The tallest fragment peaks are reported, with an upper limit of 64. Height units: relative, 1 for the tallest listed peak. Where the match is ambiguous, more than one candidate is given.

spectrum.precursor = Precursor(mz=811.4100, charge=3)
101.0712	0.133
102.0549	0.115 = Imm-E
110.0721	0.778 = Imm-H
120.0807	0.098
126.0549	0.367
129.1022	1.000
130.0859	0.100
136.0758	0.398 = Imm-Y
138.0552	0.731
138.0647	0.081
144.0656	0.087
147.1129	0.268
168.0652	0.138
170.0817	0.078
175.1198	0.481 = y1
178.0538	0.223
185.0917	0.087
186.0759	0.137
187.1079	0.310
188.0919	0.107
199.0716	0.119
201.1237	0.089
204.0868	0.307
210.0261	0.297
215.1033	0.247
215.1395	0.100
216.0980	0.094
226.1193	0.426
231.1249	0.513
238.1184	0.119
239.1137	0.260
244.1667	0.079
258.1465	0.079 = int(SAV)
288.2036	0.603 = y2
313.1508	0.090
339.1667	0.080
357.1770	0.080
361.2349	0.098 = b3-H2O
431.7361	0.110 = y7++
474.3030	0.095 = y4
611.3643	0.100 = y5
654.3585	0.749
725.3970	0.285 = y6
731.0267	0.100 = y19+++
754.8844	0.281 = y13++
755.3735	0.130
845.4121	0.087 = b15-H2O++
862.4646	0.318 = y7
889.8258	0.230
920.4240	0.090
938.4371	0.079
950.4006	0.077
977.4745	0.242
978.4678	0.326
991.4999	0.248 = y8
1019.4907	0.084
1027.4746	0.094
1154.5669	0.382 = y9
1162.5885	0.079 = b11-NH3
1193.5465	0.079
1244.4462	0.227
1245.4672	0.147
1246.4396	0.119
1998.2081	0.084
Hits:
* IKHTDLESPSAVYEHNHVSLR (confidence 90%)
PTMs: none
Chemical formula: C106H166N32O34
Theoretical neutral mass: 2431.2244 Da
Precursor error: -6.7 ppm
Cleavages seen: 10 of 20
Precursor neutral mass: 2431.208 Da
Stretches of unproven order: I1-K2, H3-S8, P9-V12, V18-S19

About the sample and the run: Species: Homo sapiens. Experimental condition: material: ejaculated spermatozoa. The proteins had been digested by trypsin. Ions fragmented via HCD.